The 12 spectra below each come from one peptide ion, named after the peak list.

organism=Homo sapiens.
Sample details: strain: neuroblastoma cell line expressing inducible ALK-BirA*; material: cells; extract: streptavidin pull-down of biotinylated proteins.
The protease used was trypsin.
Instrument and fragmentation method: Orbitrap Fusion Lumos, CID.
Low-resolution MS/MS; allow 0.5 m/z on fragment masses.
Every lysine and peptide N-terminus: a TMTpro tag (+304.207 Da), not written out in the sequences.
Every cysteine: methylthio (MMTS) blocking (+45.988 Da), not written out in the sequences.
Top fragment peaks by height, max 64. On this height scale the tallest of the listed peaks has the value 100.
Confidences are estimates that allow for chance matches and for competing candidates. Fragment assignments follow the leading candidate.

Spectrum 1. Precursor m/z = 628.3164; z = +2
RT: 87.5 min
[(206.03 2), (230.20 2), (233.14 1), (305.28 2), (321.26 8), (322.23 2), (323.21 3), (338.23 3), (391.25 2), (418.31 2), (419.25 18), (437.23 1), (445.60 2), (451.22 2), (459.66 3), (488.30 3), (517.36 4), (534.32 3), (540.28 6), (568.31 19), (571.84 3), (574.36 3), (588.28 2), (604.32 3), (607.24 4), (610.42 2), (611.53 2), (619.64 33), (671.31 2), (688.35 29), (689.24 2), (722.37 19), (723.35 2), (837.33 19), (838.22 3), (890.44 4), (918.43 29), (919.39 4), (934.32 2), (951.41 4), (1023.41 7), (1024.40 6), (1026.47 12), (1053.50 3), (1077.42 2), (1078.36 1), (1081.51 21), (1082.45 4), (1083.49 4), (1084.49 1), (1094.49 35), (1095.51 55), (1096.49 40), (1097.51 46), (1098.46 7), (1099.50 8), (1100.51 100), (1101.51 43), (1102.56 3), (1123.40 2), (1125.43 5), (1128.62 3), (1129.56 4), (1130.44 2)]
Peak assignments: 338.23 [y2] | 437.23 [y3] | 534.32 [y4] | 688.35 [y6] | 837.33 [y7] | 568.31 [b2] | 722.37 [b4] | 918.43 [b6] | 1081.51 [b7] | 321.26 [y2-NH3] | 517.36 [y4-NH3] | 574.36 [y5-NH3] | 671.31 [y6-NH3] | 391.25 [a1] | 540.28 [a2] | 890.44 [a6] | 1053.50 [a7] | 619.64 [precursor-H2O(2+)] | 689.24 [y6 iso1] | 723.35 [b4 iso1] | 838.22 [y7 iso1] | 919.39 [b6 iso1] | 1082.45 [b7 iso1]
Potential peptides:
1. NCPGPVYR, 0.99
Intensity explained: 33% | Organism: Homo sapiens | Residues the ladder does not order: P3-G4

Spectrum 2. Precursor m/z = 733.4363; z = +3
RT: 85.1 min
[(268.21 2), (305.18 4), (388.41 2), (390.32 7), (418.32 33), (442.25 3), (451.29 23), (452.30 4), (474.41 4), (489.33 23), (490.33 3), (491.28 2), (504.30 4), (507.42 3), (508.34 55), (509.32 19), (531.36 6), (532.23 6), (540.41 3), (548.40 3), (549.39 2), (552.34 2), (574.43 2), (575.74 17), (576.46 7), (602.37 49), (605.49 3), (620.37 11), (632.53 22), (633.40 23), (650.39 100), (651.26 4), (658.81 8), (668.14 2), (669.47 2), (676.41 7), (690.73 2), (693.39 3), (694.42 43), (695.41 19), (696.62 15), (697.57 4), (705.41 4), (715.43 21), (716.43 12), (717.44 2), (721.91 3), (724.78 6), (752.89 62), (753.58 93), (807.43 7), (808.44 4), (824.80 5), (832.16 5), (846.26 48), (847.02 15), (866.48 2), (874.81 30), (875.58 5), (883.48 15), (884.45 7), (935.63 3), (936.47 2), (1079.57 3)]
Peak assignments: 451.29 [y1] | 508.34 [y2] | 694.42 [y3] | 807.43 [y4] | 935.63 [y5] | 504.30 [b2] | 715.43 [b4] | 1079.57 [b8] | 540.41 [b8(2+)] | 575.74 [b9(2+)] | 632.53 [b10(2+)] | 752.89 [b12(2+)] | 846.26 [b13(2+)] | 676.41 [y3-H2O] | 866.48 [b6-NH3] | 883.48 [b6 or y14(2+)] | 452.30 [y1 iso1] | 509.32 [y2 iso1] | 695.41 [y3 iso1] | 716.43 [b4 iso1] | 808.44 [y4 iso1] | 936.47 [y5 iso1]
Potential peptides:
1. QAPNPAPVALQLWGK, 0.99
Intensity explained: 44% | Organism: Homo sapiens | Residues the ladder does not order: Q1-A2, P3-N4, P5-V8

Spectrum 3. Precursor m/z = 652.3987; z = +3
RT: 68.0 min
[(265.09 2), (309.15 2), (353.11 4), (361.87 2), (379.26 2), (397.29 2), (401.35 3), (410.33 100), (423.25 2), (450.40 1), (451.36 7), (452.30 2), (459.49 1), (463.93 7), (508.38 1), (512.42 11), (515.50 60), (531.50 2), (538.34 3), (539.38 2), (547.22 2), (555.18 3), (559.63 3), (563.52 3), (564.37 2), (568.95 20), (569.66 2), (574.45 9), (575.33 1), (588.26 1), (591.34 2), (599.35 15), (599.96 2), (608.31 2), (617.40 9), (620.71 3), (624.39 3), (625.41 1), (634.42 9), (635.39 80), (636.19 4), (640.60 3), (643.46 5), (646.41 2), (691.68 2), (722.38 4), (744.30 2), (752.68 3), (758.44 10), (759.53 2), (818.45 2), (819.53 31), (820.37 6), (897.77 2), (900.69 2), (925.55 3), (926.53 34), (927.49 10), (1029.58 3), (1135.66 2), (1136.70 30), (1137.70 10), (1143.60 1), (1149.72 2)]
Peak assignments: 451.36 [y1] | 538.34 [y2] | 722.38 [y4] | 361.87 [y4(2+)] | 819.53 [y5] | 410.33 [y5(2+)] | 1029.58 [y7] | 515.50 [y7(2+)] | 599.35 [y9(2+)] | 574.45 [b3] | 758.44 [b5] | 926.53 [b7] | 463.93 [b7(2+)] | 512.42 [b8(2+)] | 1136.70 [b9] | 568.95 [b9(2+)] | 617.40 [b10(2+)] | 452.30 [y1 iso1] | 575.33 [b3 iso1] | 759.53 [b5 iso1] | 820.37 [y5 iso1] | 927.49 [b7 iso1] | 1137.70 [b9 iso1]
Potential peptides:
1. GVLPSPAPLPPSSK, 0.99
Intensity explained: 68% | Organism: Homo sapiens | Residues the ladder does not order: G1-L3, P4-S5, P6-A7, P11-S12

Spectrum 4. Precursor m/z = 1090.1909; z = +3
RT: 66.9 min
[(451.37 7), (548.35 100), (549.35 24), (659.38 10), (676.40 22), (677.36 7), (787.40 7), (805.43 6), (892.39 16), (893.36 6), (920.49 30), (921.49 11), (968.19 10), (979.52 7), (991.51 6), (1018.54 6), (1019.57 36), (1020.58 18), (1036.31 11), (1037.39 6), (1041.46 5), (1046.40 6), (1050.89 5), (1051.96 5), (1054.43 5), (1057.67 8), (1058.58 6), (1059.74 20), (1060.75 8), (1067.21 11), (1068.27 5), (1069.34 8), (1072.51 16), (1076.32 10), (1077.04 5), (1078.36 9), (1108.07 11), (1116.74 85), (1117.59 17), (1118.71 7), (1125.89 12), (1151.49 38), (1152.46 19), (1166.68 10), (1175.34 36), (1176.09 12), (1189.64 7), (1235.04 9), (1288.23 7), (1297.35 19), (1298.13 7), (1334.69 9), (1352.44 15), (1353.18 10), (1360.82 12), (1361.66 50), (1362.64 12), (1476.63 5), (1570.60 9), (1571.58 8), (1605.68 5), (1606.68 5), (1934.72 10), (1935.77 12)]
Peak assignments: 451.37 [y1] | 548.35 [y2] | 676.40 [y3] | 805.43 [y4] | 920.49 [y5] | 1019.57 [y6] | 1334.69 [y9] | 1059.74 [y16(2+)] | 892.39 [b6] | 979.52 [b7] | 1151.49 [b9] | 1476.63 [b12] | 1605.68 [b13] | 1934.72 [b16] | 968.19 [b16(2+)] | 1076.32 [b18(2+)] | 1125.89 [b19(2+)] | 1175.34 [b20(2+)] | 787.40 [y4-H2O] | 1108.07 [y17-H2O(2+)] | 1018.54 [b8-H2O] | 1067.21 [b18-H2O(2+)] | 659.38 [y3-NH3 or b4-NH3] | 1116.74 [b19-H2O(2+) or y17(2+)] | 1297.35 [y21(2+) or b22(2+)] | 549.35 [y2 iso1] | 677.36 [y3 iso1] | 893.36 [b6 iso1] | 921.49 [y5 iso1] | 1020.58 [y6 iso1] | 1152.46 [b9 iso1] | 1606.68 [b13 iso1] | 1935.77 [b16 iso1]
Potential peptides:
1. ENGASESGDPLDEDDVDTVVDEQPK, 0.99
Intensity explained: 67% | Organism: Homo sapiens | Residues the ladder does not order: E1-E6, G8-D9, P10-D12, D14-V16, D17-T18

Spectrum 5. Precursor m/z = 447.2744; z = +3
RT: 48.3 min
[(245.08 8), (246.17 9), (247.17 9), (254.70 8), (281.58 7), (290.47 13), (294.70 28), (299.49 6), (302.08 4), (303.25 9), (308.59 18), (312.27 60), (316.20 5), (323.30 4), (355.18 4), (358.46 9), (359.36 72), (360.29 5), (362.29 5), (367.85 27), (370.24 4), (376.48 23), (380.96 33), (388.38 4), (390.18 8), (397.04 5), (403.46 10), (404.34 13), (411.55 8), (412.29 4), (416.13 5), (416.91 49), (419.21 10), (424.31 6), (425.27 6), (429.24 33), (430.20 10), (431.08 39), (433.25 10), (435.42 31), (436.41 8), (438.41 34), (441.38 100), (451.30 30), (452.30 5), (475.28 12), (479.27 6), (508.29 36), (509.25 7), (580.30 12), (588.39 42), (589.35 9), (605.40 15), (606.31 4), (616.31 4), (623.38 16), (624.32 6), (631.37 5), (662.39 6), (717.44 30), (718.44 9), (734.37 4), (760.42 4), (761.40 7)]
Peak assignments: 451.30 [y1] | 508.29 [y2] | 254.70 [y2(2+)] | 623.38 [y3] | 312.27 [y3(2+)] | 404.34 [b1] | 475.28 [b2] | 588.39 [b3] | 717.44 [b4] | 359.36 [b4(2+)] | 416.91 [b5(2+)] | 734.37 [y4-H2O] | 367.85 [y4-H2O(2+)] | 433.25 [y5(2+) or y1-H2O] | 441.38 [precursor-H2O(3+)] | 452.30 [y1 iso1] | 509.25 [y2 iso1] | 589.35 [b3 iso1] | 624.32 [y3 iso1] | 718.44 [b4 iso1]
Potential peptides:
1. VALEDGK, 0.99
Intensity explained: 53% | Organism: Homo sapiens | Residues the ladder does not order: none

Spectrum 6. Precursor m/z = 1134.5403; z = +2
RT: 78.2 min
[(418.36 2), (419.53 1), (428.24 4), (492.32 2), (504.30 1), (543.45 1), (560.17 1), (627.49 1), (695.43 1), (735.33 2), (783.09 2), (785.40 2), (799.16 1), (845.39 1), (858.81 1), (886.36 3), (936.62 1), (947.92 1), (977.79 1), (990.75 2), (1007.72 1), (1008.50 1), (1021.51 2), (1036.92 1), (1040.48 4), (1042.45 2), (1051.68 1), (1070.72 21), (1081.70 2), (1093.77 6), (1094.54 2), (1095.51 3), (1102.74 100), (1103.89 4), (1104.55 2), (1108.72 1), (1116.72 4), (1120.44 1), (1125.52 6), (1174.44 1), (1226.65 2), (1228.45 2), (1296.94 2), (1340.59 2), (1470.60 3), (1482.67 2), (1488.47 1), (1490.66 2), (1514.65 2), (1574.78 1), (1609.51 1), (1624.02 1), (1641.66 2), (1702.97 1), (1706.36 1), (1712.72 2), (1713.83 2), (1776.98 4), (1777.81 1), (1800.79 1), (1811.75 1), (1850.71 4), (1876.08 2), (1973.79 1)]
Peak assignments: 1040.48 [y10] | 1226.65 [y11] | 1340.59 [y12] | 1850.71 [y16] | 1514.65 [b11] | 1776.98 [b13] | 1876.08 [b14] | 1125.52 [precursor-H2O(2+)] | 1777.81 [b13 iso1]
Potential peptides:
1. LFSM[+15.9949]ENWGGATFDVAM[+15.9949]R, 0.90
Intensity explained: 12% | Organism: Homo sapiens | Residues the ladder does not order: F2-E5, G8-T11, F12-D13, A15-R17

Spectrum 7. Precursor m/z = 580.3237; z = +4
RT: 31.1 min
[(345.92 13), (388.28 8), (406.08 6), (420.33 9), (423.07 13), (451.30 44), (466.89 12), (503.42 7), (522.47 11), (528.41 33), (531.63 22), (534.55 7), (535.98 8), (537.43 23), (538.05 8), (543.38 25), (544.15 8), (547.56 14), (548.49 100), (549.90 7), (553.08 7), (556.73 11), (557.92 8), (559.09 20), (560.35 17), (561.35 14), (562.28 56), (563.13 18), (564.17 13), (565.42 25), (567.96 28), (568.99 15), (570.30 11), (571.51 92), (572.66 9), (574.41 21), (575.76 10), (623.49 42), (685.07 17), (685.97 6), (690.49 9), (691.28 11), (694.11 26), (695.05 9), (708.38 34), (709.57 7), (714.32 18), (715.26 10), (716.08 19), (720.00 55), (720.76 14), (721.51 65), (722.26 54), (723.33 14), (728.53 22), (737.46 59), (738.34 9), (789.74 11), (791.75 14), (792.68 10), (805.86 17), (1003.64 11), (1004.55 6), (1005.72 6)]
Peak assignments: 451.30 [y1] | 708.38 [y3] | 466.89 [y5(2+)] | 548.49 [b2] | 694.11 [b11(2+)] | 737.46 [b12(2+)] | 805.86 [b13(2+)] | 623.49 [b15(3+)] | 690.49 [y3-H2O] | 709.57 [y3 iso1]
Potential peptides:
1. SRPLATGPSSQSHQEK, 0.99
Intensity explained: 26% | Organism: Homo sapiens | Residues the ladder does not order: S1-R2, P3-Q11, Q14-E15

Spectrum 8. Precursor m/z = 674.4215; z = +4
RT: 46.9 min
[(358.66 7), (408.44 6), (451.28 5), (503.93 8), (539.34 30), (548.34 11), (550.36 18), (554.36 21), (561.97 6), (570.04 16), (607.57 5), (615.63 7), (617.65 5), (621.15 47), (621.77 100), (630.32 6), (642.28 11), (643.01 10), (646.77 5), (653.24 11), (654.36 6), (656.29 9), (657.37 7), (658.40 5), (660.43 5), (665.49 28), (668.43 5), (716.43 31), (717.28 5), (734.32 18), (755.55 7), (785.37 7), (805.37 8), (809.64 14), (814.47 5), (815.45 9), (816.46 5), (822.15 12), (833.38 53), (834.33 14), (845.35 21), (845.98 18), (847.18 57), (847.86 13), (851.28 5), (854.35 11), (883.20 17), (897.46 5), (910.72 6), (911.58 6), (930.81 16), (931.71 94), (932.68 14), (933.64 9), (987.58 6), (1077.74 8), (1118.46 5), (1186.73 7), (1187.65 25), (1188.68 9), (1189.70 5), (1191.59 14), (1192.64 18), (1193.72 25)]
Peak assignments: 451.28 [y1] | 548.34 [y2] | 1077.74 [y4] | 539.34 [y4(2+)] | 755.55 [y5(2+)] | 883.20 [y8(2+)] | 931.71 [y9(2+)] | 621.77 [y9(3+)] | 550.36 [b3] | 734.32 [b5] | 833.38 [b6] | 987.58 [b8] | 809.64 [b11(2+)] | 815.45 [b6-H2O] | 816.46 [b6-H2O iso1] | 834.33 [b6 iso1]
Potential peptides:
1. SASPSVPGPTKPKPK, 0.99
Intensity explained: 41% | Organism: Homo sapiens | Residues the ladder does not order: S1-S3, P4-S5, P9-T10, P12-K13

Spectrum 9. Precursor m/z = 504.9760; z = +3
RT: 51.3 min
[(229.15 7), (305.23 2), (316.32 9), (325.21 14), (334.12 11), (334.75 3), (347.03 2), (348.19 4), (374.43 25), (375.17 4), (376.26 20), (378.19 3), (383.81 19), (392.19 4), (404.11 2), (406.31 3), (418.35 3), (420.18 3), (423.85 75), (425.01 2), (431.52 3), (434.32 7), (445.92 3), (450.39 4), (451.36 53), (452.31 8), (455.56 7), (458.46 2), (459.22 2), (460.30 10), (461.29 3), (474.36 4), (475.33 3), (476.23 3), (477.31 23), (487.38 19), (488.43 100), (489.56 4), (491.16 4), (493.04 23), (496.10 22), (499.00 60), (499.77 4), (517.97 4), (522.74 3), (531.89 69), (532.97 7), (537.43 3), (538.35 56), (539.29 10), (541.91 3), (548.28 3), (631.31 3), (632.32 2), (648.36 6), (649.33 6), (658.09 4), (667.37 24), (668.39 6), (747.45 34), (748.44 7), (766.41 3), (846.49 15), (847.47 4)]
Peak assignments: 451.36 [y1] | 538.35 [y2] | 667.37 [y3] | 334.12 [y3(2+)] | 766.41 [y4] | 383.81 [y4(2+)] | 406.31 [b1] | 648.36 [b3] | 747.45 [b4] | 374.43 [b4(2+)] | 846.49 [b5] | 423.85 [b5(2+)] | 488.43 [b6(2+)] | 531.89 [b7(2+)] | 434.32 [y1-NH3] | 649.33 [y3-H2O] | 499.00 [precursor-H2O(3+)] | 452.31 [y1 iso1] | 539.29 [y2 iso1] | 668.39 [y3 iso1]
Potential peptides:
1. TEIVVESK, 0.99
Intensity explained: 69% | Organism: Homo sapiens | Residues the ladder does not order: E2-I3

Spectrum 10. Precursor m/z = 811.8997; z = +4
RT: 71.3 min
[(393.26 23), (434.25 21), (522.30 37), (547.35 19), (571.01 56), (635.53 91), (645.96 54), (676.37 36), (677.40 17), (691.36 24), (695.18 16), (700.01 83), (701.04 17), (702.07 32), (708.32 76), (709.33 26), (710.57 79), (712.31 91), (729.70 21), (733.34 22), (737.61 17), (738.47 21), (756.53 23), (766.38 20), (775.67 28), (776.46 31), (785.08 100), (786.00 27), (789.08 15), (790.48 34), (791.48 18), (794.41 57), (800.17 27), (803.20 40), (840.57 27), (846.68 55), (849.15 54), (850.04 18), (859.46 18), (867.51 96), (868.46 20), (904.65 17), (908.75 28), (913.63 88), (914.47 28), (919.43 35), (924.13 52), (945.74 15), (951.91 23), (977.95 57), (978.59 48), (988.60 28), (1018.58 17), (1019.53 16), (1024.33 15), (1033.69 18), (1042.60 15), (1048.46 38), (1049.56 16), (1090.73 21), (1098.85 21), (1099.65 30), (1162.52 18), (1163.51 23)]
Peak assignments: 393.26 [y3] | 522.30 [y4] | 708.32 [y6] | 571.01 [y7(2+)] | 635.53 [y8(2+)] | 700.01 [y9(2+)] | 756.53 [y10(2+)] | 785.08 [y11(2+)] | 849.15 [y12(2+)] | 913.63 [y13(2+)] | 977.95 [y14(2+)] | 733.34 [y16(3+)] | 1163.51 [y17(2+)] | 434.25 [b1] | 547.35 [b2] | 676.37 [b3] | 790.48 [b4] | 919.43 [b5] | 1048.46 [b6] | 1162.52 [b7] | 867.51 [b12(2+)] | 924.13 [b13(2+)] | 988.60 [b14(2+)] | 677.40 [b3 iso1] | 709.33 [y6 iso1] | 791.48 [b4 iso1] | 1049.56 [b6 iso1]
Potential peptides:
1. ELENEENQEEQGLEEKGEEFAR, 0.99
Intensity explained: 53% | Organism: Homo sapiens | Residues the ladder does not order: G17-E18, F20-R22

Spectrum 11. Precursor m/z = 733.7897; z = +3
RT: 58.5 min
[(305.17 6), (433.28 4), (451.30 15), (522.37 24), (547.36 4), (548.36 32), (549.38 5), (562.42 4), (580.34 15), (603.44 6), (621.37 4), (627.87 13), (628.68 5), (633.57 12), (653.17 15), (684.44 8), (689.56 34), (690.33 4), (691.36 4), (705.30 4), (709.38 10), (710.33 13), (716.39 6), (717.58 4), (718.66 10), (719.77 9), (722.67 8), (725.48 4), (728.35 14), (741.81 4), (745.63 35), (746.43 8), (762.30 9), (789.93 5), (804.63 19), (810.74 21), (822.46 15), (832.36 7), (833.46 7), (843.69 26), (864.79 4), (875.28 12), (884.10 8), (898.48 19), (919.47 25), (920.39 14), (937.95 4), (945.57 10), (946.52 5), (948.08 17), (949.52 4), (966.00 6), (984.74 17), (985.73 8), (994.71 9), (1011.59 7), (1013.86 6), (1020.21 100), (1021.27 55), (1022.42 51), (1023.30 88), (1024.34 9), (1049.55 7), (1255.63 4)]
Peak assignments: 451.30 [y1] | 580.34 [y2] | 709.38 [y3] | 822.46 [y4] | 627.87 [y5(2+)] | 684.44 [y6(2+)] | 833.46 [y9(2+)] | 884.10 [y10(2+)] | 832.36 [b5] | 945.57 [b6] | 689.56 [b7(2+)] | 745.63 [b8(2+)] | 810.74 [b9(2+)] | 562.42 [y2-H2O] | 875.28 [b10(2+) or y10-H2O(2+)] | 946.52 [b6 iso1]
Potential peptides:
1. QTLNAIKLEEK, 0.99
Intensity explained: 23% | Organism: Homo sapiens | Residues the ladder does not order: L3-A5

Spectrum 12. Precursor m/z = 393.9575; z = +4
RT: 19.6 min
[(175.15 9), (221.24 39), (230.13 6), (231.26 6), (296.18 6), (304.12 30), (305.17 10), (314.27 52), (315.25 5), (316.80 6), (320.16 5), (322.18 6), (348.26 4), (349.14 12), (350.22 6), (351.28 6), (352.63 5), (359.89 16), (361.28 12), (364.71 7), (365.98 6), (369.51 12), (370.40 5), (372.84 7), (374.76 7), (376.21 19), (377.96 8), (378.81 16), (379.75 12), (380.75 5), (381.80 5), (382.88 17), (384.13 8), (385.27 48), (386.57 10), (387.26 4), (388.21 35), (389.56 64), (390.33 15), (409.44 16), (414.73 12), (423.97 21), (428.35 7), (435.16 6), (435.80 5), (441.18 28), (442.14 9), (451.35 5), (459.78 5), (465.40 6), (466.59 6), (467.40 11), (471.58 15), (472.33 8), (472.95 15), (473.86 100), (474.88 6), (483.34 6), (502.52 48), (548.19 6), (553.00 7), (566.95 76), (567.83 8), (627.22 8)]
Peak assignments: 175.15 [y1] | 304.12 [y2] | 441.18 [y3] | 221.24 [y3(2+)] | 627.22 [y5] | 314.27 [y5(2+)] | 378.81 [y6(2+)] | 359.89 [b3(2+)] | 409.44 [b4(2+)] | 473.86 [b5(2+)] | 502.52 [b6(2+)] | 566.95 [b7(2+)] | 389.56 [precursor-H2O(4+)] | 442.14 [y3 iso1]
Potential peptides:
1. RQEVEGEHER, 0.99
Intensity explained: 52% | Organism: Homo sapiens | Residues the ladder does not order: R1-E3